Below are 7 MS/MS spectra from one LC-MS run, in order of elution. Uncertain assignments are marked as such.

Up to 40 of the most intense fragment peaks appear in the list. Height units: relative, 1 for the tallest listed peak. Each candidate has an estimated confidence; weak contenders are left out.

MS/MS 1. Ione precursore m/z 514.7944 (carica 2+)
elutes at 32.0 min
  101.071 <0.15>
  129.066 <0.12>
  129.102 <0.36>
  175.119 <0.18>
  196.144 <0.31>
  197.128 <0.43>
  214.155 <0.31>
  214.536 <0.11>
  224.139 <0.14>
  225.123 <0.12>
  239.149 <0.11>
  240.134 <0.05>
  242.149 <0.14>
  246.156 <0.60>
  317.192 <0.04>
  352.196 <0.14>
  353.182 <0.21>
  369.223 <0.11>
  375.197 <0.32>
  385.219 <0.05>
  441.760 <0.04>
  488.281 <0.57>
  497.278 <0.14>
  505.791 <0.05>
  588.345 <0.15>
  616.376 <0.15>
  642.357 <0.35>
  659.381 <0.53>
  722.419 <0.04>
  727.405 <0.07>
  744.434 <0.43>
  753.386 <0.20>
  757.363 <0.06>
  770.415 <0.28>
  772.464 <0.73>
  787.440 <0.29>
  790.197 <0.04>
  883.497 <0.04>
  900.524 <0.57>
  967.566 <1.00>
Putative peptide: QIQK(+43.01)LEAR
Confidence: tentative
Other contenders: QLQK(+43.01)LEAR - tentative
Assigned peaks for the first candidate:
  101.071 <0.15> (a1)
  129.066 <0.12> (?)
  129.102 <0.36> (?)
  175.119 <0.18> (y1)
  196.144 <0.31> (?)
  197.128 <0.43> (?)
  214.155 <0.31> (a2)
  214.536 <0.11> (?)
  224.139 <0.14> (b2-H2O)
  225.123 <0.12> (b2-NH3)
  239.149 <0.11> (?)
  240.134 <0.05> (?)
  242.149 <0.14> (b2)
  246.156 <0.60> (y2)
  317.192 <0.04> (?)
  352.196 <0.14> (b3-H2O)
  353.182 <0.21> (b3-NH3)
  369.223 <0.11> (?)
  375.197 <0.32> (y3)
  385.219 <0.05> (y6-H2O++)
  441.760 <0.04> (y7-H2O++)
  488.281 <0.57> (y4)
  497.278 <0.14> (?)
  505.791 <0.05> (p-H2O++)
  588.345 <0.15> (?)
  616.376 <0.15> (?)
  642.357 <0.35> (y5-NH3)
  659.381 <0.53> (y5)
  722.419 <0.04> (?)
  727.405 <0.07> (?)
  744.434 <0.43> (?)
  753.386 <0.20> (?)
  757.363 <0.06> (?)
  770.415 <0.28> (y6-NH3)
  772.464 <0.73> (?)
  787.440 <0.29> (y6)
  790.197 <0.04> (?)
  883.497 <0.04> (y7-NH3)
  900.524 <0.57> (y7)
  967.566 <1.00> (?)

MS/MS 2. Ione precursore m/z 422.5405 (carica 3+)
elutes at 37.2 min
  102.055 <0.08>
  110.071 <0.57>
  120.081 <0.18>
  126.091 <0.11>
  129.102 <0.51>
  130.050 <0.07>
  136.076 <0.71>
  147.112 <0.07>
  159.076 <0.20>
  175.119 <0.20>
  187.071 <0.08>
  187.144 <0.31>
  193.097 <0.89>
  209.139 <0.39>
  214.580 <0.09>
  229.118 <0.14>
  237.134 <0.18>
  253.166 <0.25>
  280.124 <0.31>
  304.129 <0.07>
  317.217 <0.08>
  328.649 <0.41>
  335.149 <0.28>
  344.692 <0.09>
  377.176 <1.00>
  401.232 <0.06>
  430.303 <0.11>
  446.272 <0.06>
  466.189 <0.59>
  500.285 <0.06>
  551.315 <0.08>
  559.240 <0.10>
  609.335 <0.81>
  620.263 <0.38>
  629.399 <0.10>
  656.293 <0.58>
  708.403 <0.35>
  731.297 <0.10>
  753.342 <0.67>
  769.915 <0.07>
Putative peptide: SKGNLEK(+42.01)MC(+57.02)R with an M+1 precursor
Confidence: tentative
Assigned peaks:
  102.055 <0.08> (imm(E))
  110.071 <0.57> (?)
  120.081 <0.18> (?)
  126.091 <0.11> (imm(K(ac)-NH3))
  129.102 <0.51> (?)
  130.050 <0.07> (?)
  136.076 <0.71> (?)
  147.112 <0.07> (?)
  159.076 <0.20> (?)
  175.119 <0.20> (y1)
  187.071 <0.08> (?)
  187.144 <0.31> (?)
  193.097 <0.89> (?)
  209.139 <0.39> (?)
  214.580 <0.09> (?)
  229.118 <0.14> (?)
  237.134 <0.18> (?)
  253.166 <0.25> (?)
  280.124 <0.31> (?)
  304.129 <0.07> (?)
  317.217 <0.08> (?)
  328.649 <0.41> (?)
  335.149 <0.28> (y2)
  344.692 <0.09> (?)
  377.176 <1.00> (?)
  401.232 <0.06> (?)
  430.303 <0.11> (?)
  446.272 <0.06> (?)
  466.189 <0.59> (y3)
  500.285 <0.06> (b5)
  551.315 <0.08> (?)
  559.240 <0.10> (?)
  609.335 <0.81> (?)
  620.263 <0.38> (?)
  629.399 <0.10> (?)
  656.293 <0.58> (?)
  708.403 <0.35> (?)
  731.297 <0.10> (?)
  753.342 <0.67> (?)
  769.915 <0.07> (?)

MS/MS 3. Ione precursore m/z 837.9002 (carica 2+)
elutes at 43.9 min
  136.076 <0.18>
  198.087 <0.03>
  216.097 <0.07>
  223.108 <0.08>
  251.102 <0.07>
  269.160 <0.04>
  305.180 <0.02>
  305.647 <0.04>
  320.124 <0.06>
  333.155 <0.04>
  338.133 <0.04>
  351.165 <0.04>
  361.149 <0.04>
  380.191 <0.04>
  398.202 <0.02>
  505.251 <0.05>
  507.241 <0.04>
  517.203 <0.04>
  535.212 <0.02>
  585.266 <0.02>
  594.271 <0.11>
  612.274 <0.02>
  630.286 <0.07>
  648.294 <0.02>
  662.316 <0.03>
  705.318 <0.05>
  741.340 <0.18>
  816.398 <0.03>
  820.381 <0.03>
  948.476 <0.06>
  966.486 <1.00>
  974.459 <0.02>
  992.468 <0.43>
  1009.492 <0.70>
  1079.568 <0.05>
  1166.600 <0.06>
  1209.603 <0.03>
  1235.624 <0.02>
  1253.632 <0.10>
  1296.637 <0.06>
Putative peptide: GASYSSIPK(+43.01)FSSDASK
Confidence: good
Protein: Filamin-C (Flnc, Q8VHX6)
Assigned peaks:
  136.076 <0.18> (imm(Y))
  198.087 <0.03> (b3-H2O)
  216.097 <0.07> (b3)
  223.108 <0.08> (SY-CO internal)
  251.102 <0.07> (SY internal)
  269.160 <0.04> (PK(+43.01) internal)
  305.180 <0.02> (y3)
  305.647 <0.04> (?)
  320.124 <0.06> (SYS-H2O internal)
  333.155 <0.04> (?)
  338.133 <0.04> (SYS internal)
  351.165 <0.04> (?)
  361.149 <0.04> (b4-H2O)
  380.191 <0.04> (?)
  398.202 <0.02> (?)
  505.251 <0.05> (y9++)
  507.241 <0.04> (y5)
  517.203 <0.04> (?)
  535.212 <0.02> (b6-H2O)
  585.266 <0.02> (?)
  594.271 <0.11> (y6)
  612.274 <0.02> (?)
  630.286 <0.07> (?)
  648.294 <0.02> (b7-H2O)
  662.316 <0.03> (?)
  705.318 <0.05> (PK(+43.01)FSSD internal)
  741.340 <0.18> (y7)
  816.398 <0.03> (?)
  820.381 <0.03> (?)
  948.476 <0.06> (?)
  966.486 <1.00> (?)
  974.459 <0.02> (?)
  992.468 <0.43> (y9-NH3)
  1009.492 <0.70> (y9)
  1079.568 <0.05> (?)
  1166.600 <0.06> (?)
  1209.603 <0.03> (y11)
  1235.624 <0.02> (?)
  1253.632 <0.10> (?)
  1296.637 <0.06> (y12)

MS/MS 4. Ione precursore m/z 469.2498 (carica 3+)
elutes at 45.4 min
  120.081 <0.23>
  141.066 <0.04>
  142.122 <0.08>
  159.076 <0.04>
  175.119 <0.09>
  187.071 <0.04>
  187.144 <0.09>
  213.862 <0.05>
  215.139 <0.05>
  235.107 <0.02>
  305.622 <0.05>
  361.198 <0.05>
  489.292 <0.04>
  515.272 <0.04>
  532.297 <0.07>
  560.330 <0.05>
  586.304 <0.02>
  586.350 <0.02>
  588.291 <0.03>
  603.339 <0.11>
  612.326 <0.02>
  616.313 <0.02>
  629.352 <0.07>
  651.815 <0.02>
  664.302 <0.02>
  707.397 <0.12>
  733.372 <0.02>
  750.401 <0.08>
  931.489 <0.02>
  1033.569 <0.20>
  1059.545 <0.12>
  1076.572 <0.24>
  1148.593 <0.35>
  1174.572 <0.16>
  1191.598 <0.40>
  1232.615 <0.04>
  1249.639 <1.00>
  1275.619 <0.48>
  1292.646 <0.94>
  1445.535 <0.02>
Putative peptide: ITDQYRPK(+43.01)WR
Confidence: good
Protein: Titin (Ttn, A2ASS6)
Assigned peaks:
  120.081 <0.23> (?)
  141.066 <0.04> (?)
  142.122 <0.08> (?)
  159.076 <0.04> (?)
  175.119 <0.09> (y1)
  187.071 <0.04> (?)
  187.144 <0.09> (a2)
  213.862 <0.05> (?)
  215.139 <0.05> (b2)
  235.107 <0.02> (?)
  305.622 <0.05> (?)
  361.198 <0.05> (y2)
  489.292 <0.04> (?)
  515.272 <0.04> (y3-NH3)
  532.297 <0.07> (y3)
  560.330 <0.05> (?)
  586.304 <0.02> (?)
  586.350 <0.02> (?)
  588.291 <0.03> (?)
  603.339 <0.11> (?)
  612.326 <0.02> (y4-NH3)
  616.313 <0.02> (b9++)
  629.352 <0.07> (y4)
  651.815 <0.02> (?)
  664.302 <0.02> (?)
  707.397 <0.12> (?)
  733.372 <0.02> (?)
  750.401 <0.08> (?)
  931.489 <0.02> (y6-NH3)
  1033.569 <0.20> (?)
  1059.545 <0.12> (y7-NH3)
  1076.572 <0.24> (y7)
  1148.593 <0.35> (?)
  1174.572 <0.16> (y8-NH3)
  1191.598 <0.40> (y8)
  1232.615 <0.04> (?)
  1249.639 <1.00> (?)
  1275.619 <0.48> (y9-NH3)
  1292.646 <0.94> (y9)
  1445.535 <0.02> (?)

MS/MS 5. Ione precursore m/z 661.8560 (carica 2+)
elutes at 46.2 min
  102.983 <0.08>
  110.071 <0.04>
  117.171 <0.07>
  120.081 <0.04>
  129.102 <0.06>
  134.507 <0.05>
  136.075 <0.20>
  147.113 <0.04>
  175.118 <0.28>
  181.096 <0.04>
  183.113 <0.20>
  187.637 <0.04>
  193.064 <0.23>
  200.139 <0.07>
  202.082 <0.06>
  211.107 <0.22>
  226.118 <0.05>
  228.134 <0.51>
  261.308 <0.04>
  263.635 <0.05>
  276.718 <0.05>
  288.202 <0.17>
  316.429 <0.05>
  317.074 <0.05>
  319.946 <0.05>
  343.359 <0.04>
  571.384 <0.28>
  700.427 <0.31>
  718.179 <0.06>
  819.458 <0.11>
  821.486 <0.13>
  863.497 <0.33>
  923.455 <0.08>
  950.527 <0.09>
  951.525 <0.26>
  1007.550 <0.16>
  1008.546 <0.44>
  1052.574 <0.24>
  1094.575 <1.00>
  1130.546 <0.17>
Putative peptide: LNSGSYELK(+42.01)LR with an M+1 precursor
Confidence: firm
Protein: Titin (Ttn, A2ASS6)
Assigned peaks:
  102.983 <0.08> (?)
  110.071 <0.04> (?)
  117.171 <0.07> (?)
  120.081 <0.04> (?)
  129.102 <0.06> (?)
  134.507 <0.05> (?)
  136.075 <0.20> (imm(Y))
  147.113 <0.04> (?)
  175.118 <0.28> (y1)
  181.096 <0.04> (?)
  183.113 <0.20> (?)
  187.637 <0.04> (?)
  193.064 <0.23> (?)
  200.139 <0.07> (a2)
  202.082 <0.06> (NS internal)
  211.107 <0.22> (b2-NH3)
  226.118 <0.05> (?)
  228.134 <0.51> (b2)
  261.308 <0.04> (?)
  263.635 <0.05> (?)
  276.718 <0.05> (?)
  288.202 <0.17> (y2)
  316.429 <0.05> (?)
  317.074 <0.05> (?)
  319.946 <0.05> (?)
  343.359 <0.04> (?)
  571.384 <0.28> (?)
  700.427 <0.31> (y5)
  718.179 <0.06> (?)
  819.458 <0.11> (?)
  821.486 <0.13> (?)
  863.497 <0.33> (y6)
  923.455 <0.08> (?)
  950.527 <0.09> (y7)
  951.525 <0.26> (y7 iso1)
  1007.550 <0.16> (y8)
  1008.546 <0.44> (y8 iso1)
  1052.574 <0.24> (?)
  1094.575 <1.00> (y9)
  1130.546 <0.17> (?)

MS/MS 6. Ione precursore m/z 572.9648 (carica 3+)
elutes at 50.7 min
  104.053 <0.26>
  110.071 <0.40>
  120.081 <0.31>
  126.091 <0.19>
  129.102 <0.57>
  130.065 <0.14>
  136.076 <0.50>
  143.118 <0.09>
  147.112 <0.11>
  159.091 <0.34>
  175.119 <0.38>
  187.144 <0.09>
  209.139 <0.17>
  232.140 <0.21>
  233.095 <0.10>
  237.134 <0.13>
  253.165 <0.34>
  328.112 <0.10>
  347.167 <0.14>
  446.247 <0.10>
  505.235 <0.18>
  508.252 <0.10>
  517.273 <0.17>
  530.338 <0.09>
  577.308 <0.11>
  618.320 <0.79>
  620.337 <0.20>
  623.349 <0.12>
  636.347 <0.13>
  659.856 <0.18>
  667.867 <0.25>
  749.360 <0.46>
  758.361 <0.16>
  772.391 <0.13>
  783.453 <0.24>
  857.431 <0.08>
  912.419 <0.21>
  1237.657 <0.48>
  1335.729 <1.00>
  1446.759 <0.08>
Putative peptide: LVHYMNVAK(+42.01)IQSDR with an M+1 precursor
Confidence: tentative
Other contenders: LVHYMNVAK(+42.01)LQSDR with an M+1 precursor - tentative
Assigned peaks for the first candidate:
  104.053 <0.26> (imm(M))
  110.071 <0.40> (imm(H))
  120.081 <0.31> (?)
  126.091 <0.19> (imm(K(ac)-NH3))
  129.102 <0.57> (?)
  130.065 <0.14> (?)
  136.076 <0.50> (imm(Y))
  143.118 <0.09> (imm(K(ac)))
  147.112 <0.11> (?)
  159.091 <0.34> (?)
  175.119 <0.38> (y1)
  187.144 <0.09> (?)
  209.139 <0.17> (?)
  232.140 <0.21> (?)
  233.095 <0.10> (?)
  237.134 <0.13> (?)
  253.165 <0.34> (?)
  328.112 <0.10> (?)
  347.167 <0.14> (?)
  446.247 <0.10> (?)
  505.235 <0.18> (y4)
  508.252 <0.10> (?)
  517.273 <0.17> (?)
  530.338 <0.09> (?)
  577.308 <0.11> (?)
  618.320 <0.79> (y5)
  620.337 <0.20> (?)
  623.349 <0.12> (?)
  636.347 <0.13> (?)
  659.856 <0.18> (?)
  667.867 <0.25> (?)
  749.360 <0.46> (?)
  758.361 <0.16> (b6)
  772.391 <0.13> (?)
  783.453 <0.24> (?)
  857.431 <0.08> (b7)
  912.419 <0.21> (?)
  1237.657 <0.48> (?)
  1335.729 <1.00> (?)
  1446.759 <0.08> (?)

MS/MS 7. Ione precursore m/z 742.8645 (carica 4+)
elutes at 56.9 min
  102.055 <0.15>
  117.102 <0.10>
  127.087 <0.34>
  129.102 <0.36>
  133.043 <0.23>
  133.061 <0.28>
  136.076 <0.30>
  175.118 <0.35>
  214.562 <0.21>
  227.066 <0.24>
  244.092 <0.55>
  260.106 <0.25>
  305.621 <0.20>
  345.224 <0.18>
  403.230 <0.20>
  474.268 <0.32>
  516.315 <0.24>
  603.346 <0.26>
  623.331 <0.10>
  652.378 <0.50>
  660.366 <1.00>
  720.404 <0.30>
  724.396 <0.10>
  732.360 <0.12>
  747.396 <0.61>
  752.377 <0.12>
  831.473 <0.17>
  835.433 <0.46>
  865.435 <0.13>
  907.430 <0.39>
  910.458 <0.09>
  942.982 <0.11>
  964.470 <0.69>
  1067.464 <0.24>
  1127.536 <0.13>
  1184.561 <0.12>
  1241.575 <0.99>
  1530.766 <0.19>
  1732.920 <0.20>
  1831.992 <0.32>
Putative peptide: VC(+57.02)LLHEKTPVSEHVTK(+42.01)C(+57.02)C(+57.02)SGSLVER with an M+1 precursor
Confidence: fair
Other contenders: VC(+57.02)LLHEK(+42.01)TPVSEHVTKC(+57.02)C(+57.02)SGSLVER with an M+1 precursor - speculative
Protein: Albumin (Alb, P07724)
Assigned peaks for the first candidate:
  102.055 <0.15> (imm(E))
  117.102 <0.10> (?)
  127.087 <0.34> (?)
  129.102 <0.36> (?)
  133.043 <0.23> (imm(C(cam)))
  133.061 <0.28> (?)
  136.076 <0.30> (?)
  175.118 <0.35> (y1)
  214.562 <0.21> (?)
  227.066 <0.24> (?)
  244.092 <0.55> (?)
  260.106 <0.25> (b2)
  305.621 <0.20> (?)
  345.224 <0.18> (?)
  403.230 <0.20> (y3)
  474.268 <0.32> (?)
  516.315 <0.24> (y4)
  603.346 <0.26> (y5)
  623.331 <0.10> (b5)
  652.378 <0.50> (?)
  660.366 <1.00> (y6)
  720.404 <0.30> (?)
  724.396 <0.10> (?)
  732.360 <0.12> (?)
  747.396 <0.61> (y7)
  752.377 <0.12> (b6)
  831.473 <0.17> (?)
  835.433 <0.46> (?)
  865.435 <0.13> (?)
  907.430 <0.39> (y8)
  910.458 <0.09> (?)
  942.982 <0.11> (?)
  964.470 <0.69> (?)
  1067.464 <0.24> (y9)
  1127.536 <0.13> (?)
  1184.561 <0.12> (?)
  1241.575 <0.99> (y21++)
  1530.766 <0.19> (b13)
  1732.920 <0.20> (?)
  1831.992 <0.32> (?)

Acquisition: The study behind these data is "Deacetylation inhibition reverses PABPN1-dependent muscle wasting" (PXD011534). Sample organism: Mus musculus. The study asks how reduced PABPN1 levels cause muscle wasting by comparing proteome and acetylome of mouse muscles expressing shRNA against PABPN1 with control muscles. Acetylated peptides were enriched with anti-acetyl-lysine beads and analysed alongside total proteomes. The sample: genotype: PABPN1 knockdown (shRNA); extract: acetyl-lysine peptide enrichment. The peptides come from proteins digested with trypsin. The mass spectrometer used for acquisition was Q Exactive.